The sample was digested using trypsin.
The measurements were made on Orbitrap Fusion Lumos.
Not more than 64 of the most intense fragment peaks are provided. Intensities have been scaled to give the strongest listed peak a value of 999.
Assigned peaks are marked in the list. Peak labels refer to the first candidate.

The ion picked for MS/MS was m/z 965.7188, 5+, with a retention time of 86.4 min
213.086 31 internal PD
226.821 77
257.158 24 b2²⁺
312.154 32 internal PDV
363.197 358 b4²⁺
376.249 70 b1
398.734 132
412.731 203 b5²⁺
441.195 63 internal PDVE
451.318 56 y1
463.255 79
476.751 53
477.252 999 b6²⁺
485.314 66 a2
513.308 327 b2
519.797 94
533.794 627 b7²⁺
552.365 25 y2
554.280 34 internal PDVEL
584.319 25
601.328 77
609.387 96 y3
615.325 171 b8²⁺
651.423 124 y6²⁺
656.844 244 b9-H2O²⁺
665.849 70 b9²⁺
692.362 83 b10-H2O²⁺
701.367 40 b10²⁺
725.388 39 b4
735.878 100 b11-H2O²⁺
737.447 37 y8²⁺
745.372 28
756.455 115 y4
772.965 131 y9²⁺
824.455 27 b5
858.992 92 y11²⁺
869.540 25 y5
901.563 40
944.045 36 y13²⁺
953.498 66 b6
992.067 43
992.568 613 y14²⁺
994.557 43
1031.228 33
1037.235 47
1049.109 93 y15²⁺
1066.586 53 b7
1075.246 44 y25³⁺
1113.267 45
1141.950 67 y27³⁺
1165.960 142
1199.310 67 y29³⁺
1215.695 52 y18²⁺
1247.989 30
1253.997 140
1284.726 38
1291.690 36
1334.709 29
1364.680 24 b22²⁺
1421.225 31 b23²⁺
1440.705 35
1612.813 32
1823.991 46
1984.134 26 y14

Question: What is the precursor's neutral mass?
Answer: 4823.558 Da; that is (m/z − 1.00728) times 5.

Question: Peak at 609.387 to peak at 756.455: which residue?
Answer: Between the peaks lies a gap of 147.068, matching phenylalanine (F), for which the residue mass is 147.068.

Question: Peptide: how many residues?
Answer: Number of residues: 37.

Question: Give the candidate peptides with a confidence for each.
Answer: [TMTpro]-AHPDVELYTASIDQGLNEHGYIIPGLGDAGDK[TMTpro]IFGTK[TMTpro]
Reliability: 99%

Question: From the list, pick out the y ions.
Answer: y1, y2, y3, y4, y5, y6, y8, y9, y11, y13, y14, y15, y18, y25, y27 and y29.